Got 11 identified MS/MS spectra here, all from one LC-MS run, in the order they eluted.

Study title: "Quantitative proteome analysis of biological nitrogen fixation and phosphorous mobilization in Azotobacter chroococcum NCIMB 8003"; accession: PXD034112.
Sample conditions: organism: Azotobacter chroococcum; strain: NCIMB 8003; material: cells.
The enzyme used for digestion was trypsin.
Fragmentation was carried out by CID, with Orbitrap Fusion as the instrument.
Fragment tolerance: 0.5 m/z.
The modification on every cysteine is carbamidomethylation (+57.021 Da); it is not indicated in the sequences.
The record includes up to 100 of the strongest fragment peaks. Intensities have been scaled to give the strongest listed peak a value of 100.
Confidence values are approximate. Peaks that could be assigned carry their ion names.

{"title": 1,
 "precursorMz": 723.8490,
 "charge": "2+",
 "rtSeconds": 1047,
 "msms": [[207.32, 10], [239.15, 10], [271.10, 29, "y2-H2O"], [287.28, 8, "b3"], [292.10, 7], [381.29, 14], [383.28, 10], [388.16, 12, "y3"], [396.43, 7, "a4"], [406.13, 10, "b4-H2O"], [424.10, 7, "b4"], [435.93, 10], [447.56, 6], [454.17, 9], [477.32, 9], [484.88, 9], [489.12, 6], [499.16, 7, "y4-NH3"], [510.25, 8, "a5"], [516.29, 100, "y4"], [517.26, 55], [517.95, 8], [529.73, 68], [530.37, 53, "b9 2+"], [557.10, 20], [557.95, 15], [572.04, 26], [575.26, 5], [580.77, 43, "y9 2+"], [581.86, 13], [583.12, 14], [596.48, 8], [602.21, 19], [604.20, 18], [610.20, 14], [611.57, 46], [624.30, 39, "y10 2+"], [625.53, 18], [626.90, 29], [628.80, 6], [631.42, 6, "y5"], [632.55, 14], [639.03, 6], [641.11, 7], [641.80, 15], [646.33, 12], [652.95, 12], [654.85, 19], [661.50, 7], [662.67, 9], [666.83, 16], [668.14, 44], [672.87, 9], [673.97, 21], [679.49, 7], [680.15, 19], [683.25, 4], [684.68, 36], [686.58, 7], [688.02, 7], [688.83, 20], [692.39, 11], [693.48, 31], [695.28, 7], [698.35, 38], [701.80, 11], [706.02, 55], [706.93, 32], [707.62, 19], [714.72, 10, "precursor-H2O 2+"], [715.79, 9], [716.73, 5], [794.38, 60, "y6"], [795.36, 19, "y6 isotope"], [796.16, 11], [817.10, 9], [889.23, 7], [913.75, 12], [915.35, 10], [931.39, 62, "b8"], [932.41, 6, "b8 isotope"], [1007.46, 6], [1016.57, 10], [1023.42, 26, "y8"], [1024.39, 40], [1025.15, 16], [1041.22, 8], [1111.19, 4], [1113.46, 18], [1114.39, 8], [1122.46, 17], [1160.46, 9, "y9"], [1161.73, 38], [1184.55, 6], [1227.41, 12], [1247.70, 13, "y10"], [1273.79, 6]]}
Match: AKSHNDYDQVNR
Match confidence: 99%

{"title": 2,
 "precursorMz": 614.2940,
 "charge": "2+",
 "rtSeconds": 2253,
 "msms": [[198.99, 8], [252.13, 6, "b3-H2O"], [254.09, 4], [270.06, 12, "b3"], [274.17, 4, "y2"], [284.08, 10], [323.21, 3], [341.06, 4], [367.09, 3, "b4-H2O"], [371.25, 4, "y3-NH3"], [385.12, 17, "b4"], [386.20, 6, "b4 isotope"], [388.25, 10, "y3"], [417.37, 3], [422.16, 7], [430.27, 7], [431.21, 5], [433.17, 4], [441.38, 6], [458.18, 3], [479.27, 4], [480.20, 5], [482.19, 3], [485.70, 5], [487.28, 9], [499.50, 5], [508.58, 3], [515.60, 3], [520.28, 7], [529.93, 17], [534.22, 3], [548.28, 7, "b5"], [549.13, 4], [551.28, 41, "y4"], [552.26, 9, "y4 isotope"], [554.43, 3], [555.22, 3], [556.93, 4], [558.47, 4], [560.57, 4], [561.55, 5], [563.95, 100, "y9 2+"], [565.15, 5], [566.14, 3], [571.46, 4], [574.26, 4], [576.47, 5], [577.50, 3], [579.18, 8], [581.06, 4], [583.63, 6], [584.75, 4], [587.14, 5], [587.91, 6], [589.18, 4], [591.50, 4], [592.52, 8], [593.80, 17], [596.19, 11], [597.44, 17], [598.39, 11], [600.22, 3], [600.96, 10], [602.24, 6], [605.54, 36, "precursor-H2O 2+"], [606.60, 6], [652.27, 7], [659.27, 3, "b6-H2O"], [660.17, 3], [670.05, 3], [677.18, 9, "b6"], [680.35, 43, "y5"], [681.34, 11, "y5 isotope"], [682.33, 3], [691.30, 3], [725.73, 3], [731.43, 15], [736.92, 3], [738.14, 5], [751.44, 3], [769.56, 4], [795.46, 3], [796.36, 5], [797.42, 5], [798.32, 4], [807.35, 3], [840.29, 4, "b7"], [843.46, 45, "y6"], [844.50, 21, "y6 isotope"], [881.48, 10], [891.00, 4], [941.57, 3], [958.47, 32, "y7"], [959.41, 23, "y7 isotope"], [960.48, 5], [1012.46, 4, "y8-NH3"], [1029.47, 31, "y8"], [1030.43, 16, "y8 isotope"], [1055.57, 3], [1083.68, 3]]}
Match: TPADYEYNVR
Match confidence: 99%

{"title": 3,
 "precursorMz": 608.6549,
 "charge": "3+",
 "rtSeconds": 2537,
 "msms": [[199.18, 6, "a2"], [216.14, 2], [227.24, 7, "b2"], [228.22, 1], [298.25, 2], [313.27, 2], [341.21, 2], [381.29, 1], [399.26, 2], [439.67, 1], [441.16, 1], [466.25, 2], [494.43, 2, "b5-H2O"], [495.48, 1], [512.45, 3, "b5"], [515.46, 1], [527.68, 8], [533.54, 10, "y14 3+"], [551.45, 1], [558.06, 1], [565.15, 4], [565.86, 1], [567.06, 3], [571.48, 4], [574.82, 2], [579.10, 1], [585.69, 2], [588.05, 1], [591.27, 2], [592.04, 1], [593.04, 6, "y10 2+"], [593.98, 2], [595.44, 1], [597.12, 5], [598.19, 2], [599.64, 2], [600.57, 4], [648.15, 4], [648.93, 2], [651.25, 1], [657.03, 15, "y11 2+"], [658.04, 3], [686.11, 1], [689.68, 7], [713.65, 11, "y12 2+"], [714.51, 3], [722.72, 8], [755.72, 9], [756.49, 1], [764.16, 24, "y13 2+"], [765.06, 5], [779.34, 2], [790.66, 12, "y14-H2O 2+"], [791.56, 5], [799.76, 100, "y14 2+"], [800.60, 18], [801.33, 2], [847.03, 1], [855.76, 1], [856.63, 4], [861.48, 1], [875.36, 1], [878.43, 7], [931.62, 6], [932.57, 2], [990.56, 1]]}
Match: LLATLQNQESLGDHER
Match confidence: 90%

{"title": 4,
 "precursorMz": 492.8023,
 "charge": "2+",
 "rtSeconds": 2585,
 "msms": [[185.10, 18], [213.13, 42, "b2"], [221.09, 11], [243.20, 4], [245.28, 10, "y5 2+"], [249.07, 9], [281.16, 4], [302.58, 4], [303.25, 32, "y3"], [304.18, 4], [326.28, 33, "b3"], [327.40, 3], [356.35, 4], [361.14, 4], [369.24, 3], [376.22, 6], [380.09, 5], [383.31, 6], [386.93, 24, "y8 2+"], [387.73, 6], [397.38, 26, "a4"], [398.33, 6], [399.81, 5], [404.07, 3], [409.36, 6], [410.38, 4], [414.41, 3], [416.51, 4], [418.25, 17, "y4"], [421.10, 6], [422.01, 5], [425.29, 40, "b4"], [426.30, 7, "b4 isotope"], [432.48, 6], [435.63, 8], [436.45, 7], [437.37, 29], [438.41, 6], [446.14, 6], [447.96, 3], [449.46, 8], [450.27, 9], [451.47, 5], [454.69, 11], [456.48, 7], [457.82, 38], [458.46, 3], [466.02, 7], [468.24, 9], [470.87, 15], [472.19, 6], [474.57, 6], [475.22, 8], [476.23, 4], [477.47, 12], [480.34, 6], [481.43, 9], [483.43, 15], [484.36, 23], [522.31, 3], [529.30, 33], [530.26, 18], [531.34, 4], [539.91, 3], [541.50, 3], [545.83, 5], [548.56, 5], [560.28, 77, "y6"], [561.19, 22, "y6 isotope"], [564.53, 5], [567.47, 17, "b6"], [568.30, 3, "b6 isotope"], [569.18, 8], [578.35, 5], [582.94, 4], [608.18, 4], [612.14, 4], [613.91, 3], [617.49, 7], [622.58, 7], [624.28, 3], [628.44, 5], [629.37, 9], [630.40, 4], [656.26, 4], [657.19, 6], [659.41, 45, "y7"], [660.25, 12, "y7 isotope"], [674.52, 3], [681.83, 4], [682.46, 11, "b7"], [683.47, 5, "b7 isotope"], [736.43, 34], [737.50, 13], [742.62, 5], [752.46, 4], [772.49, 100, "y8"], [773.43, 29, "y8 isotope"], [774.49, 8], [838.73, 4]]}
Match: LVLVAADGAR
Match confidence: 99%

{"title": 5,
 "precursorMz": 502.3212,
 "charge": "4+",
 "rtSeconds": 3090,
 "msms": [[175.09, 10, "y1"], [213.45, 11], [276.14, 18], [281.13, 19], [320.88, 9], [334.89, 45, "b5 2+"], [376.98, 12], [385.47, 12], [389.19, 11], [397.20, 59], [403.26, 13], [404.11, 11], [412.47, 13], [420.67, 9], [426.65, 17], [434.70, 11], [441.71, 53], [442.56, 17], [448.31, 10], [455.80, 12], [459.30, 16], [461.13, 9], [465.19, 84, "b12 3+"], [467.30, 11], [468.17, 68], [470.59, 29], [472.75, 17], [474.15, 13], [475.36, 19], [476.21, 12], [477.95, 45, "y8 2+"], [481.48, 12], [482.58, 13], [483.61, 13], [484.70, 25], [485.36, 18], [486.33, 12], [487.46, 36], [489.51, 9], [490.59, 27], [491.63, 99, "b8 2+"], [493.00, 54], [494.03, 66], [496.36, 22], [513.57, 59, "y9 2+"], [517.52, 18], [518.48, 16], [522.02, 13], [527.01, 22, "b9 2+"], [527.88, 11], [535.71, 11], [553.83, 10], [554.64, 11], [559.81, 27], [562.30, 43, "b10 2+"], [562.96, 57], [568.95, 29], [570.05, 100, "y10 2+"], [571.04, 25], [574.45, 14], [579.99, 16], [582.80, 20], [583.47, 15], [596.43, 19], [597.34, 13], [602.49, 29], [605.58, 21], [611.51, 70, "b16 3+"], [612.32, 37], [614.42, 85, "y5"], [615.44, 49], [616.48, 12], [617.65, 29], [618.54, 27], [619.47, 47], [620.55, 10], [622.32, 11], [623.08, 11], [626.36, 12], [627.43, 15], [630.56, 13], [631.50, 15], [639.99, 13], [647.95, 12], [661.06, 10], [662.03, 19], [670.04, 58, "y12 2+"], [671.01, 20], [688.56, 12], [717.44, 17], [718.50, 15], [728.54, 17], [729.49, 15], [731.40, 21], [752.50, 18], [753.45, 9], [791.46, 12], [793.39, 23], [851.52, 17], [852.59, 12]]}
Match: IRRIETVLAAIRPTLQR
Match confidence: 99%

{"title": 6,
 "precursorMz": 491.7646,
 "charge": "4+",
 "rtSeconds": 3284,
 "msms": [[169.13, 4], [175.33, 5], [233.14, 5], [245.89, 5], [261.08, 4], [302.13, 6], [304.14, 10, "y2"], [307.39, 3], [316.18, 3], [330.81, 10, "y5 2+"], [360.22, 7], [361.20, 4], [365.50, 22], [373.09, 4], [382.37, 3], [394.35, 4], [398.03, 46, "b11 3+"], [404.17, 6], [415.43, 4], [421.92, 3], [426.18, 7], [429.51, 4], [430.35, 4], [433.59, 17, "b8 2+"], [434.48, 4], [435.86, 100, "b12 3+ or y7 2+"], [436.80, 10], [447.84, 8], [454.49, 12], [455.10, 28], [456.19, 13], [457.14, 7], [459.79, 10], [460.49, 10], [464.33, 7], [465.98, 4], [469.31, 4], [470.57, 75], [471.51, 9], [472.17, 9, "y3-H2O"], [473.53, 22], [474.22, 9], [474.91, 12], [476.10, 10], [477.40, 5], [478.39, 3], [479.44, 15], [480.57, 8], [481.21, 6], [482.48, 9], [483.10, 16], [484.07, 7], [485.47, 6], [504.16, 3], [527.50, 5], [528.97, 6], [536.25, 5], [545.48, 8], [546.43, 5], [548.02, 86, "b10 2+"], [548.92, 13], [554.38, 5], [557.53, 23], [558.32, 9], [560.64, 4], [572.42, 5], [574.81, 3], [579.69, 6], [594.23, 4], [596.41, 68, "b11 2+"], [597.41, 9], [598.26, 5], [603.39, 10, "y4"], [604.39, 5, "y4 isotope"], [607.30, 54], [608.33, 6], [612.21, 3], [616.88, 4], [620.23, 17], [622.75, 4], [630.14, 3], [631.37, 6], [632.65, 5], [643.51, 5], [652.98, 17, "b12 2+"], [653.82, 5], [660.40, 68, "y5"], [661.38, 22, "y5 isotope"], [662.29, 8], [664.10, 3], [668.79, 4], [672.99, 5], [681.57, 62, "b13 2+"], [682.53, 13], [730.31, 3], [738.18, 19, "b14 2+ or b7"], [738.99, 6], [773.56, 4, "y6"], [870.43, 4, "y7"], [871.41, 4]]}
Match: TRGHQASQLDPLGLWER
Match confidence: 99%

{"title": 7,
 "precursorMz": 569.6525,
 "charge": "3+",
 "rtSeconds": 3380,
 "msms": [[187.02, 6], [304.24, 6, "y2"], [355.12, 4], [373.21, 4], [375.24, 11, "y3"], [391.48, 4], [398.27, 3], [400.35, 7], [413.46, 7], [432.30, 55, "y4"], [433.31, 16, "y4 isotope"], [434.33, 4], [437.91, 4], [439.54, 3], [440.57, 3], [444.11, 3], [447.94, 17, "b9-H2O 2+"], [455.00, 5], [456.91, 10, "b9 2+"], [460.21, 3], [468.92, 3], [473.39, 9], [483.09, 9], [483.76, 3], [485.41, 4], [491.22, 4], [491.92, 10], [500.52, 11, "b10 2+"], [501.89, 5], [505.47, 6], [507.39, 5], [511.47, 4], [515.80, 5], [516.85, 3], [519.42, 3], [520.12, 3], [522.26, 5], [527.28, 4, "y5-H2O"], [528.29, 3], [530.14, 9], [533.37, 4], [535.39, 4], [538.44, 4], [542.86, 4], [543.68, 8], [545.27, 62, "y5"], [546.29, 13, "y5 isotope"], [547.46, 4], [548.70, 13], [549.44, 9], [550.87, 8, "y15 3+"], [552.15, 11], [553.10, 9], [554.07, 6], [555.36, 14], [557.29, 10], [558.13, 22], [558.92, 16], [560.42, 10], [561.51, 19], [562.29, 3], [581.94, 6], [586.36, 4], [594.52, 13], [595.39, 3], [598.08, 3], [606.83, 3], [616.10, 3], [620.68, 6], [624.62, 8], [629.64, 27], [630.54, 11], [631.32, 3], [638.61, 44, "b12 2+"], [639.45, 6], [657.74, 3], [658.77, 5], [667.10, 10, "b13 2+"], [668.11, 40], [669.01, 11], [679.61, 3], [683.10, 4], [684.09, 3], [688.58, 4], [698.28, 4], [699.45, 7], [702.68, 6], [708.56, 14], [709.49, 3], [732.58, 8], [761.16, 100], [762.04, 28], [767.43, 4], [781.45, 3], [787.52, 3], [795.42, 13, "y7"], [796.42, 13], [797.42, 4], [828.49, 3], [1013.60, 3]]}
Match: GRNGSLLTLSYLGAER
Match confidence: 99%

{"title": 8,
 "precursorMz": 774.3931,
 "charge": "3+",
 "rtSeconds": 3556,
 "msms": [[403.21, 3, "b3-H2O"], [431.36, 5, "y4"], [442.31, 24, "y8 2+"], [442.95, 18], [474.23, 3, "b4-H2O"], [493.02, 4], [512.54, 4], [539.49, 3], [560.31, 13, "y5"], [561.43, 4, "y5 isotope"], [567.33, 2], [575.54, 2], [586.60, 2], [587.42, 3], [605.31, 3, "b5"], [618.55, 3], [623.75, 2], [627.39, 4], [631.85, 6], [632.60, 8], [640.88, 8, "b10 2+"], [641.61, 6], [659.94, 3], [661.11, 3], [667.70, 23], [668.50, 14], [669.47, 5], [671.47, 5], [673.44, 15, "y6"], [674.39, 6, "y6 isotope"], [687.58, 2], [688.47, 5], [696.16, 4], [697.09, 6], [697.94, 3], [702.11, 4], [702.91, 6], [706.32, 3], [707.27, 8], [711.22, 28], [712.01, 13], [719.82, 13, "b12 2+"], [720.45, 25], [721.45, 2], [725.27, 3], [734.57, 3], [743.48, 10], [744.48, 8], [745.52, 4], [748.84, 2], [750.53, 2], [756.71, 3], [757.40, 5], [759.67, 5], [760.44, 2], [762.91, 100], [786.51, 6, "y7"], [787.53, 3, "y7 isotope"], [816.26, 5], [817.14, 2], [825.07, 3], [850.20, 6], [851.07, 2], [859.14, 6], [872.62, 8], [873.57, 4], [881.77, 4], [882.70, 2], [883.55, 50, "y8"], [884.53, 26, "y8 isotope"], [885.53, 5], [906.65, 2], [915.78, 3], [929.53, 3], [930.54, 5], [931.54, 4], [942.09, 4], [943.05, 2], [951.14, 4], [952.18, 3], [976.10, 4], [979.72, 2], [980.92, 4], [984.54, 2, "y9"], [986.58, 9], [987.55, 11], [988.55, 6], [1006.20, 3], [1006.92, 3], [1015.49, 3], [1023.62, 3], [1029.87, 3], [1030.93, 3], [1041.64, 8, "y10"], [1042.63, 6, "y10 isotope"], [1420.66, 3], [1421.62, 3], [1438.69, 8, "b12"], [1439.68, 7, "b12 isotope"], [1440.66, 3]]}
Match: EYQALYHNNFGTPLLEQGAR
Match confidence: 99%

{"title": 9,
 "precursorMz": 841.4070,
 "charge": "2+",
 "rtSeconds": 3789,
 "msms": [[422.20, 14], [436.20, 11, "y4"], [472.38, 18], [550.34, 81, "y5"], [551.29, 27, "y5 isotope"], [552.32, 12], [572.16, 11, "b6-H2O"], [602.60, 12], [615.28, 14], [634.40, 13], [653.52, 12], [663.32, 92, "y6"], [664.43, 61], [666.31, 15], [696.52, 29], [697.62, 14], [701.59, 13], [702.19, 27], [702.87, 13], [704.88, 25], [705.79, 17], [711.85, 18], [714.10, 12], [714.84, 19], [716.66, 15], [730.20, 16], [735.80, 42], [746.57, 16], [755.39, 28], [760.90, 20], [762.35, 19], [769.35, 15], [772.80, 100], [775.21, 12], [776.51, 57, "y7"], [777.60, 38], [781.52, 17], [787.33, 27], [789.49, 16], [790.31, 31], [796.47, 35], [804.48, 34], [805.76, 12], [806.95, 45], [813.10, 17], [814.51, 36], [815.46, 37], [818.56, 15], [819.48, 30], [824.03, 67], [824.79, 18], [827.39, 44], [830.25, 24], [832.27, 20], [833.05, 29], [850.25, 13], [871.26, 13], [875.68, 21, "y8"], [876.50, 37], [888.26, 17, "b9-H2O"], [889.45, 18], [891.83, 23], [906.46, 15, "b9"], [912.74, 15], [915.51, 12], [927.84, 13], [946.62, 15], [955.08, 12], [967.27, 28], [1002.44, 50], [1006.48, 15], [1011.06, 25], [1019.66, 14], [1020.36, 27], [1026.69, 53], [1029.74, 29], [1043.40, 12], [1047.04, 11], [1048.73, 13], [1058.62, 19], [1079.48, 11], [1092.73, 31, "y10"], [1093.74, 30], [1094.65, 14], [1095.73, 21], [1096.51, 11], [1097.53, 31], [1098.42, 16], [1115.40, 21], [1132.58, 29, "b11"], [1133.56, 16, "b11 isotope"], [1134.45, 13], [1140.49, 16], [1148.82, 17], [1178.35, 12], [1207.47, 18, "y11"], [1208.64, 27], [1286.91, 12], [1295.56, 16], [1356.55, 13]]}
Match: DGTNSDGCVIINFAAK
Match confidence: 99%

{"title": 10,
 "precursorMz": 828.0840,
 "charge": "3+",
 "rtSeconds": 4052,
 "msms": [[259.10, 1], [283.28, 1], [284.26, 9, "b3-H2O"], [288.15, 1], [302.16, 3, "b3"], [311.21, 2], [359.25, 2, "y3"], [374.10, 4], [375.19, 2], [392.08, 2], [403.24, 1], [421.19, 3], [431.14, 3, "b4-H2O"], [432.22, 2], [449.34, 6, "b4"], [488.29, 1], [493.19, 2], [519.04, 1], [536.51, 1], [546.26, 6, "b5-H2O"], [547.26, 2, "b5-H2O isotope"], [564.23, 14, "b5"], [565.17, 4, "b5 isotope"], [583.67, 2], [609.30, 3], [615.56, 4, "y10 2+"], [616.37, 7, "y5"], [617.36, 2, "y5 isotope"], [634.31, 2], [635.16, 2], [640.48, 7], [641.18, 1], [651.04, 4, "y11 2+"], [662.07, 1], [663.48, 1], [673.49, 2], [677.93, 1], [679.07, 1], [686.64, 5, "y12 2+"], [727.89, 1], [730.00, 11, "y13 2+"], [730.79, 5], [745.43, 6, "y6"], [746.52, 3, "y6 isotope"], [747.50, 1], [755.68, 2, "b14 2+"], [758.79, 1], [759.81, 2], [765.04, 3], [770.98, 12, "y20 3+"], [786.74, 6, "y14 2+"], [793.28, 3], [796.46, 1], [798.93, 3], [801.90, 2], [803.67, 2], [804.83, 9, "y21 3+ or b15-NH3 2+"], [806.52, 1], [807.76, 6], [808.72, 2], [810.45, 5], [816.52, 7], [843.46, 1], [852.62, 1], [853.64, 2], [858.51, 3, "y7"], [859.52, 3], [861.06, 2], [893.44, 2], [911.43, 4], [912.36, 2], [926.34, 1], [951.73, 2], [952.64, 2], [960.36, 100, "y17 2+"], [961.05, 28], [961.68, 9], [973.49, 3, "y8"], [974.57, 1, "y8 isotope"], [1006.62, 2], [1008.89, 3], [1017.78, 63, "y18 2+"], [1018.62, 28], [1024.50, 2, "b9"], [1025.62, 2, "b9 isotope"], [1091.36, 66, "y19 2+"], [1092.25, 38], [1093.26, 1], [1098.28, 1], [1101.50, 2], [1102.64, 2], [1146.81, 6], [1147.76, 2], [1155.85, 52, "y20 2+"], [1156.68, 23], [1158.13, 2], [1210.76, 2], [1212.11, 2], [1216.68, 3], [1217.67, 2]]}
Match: ATEFDPYSLSAAKQDLEQEALR
Match confidence: 99%

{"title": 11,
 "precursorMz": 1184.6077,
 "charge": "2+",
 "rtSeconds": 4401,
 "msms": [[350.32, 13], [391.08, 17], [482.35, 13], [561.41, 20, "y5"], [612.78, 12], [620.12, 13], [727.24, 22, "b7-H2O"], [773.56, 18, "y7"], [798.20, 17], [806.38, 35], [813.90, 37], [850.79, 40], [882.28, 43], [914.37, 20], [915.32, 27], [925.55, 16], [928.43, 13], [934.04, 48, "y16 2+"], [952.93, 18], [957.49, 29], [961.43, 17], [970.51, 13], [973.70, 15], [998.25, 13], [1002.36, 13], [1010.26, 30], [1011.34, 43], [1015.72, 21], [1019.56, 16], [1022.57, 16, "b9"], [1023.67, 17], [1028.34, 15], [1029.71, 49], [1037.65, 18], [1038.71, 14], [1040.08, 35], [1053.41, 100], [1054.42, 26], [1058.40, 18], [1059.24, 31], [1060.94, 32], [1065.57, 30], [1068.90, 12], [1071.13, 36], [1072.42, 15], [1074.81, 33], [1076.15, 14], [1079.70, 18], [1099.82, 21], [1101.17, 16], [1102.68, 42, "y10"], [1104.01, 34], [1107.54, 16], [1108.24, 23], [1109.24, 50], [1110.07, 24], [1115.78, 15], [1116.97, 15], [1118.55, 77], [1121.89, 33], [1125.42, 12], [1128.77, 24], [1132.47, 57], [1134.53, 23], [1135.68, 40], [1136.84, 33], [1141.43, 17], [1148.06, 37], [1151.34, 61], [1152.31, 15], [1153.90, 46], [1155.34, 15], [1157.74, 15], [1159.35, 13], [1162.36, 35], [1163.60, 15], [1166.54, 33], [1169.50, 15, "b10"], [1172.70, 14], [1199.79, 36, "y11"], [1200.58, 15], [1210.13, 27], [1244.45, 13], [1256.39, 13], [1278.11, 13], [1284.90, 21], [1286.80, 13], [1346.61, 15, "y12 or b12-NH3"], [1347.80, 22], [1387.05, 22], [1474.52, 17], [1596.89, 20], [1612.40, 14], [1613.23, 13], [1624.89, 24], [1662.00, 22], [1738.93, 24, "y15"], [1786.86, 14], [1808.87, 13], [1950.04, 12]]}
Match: ESTAIKDYNFPPMTVIGELDK
Match confidence: 90%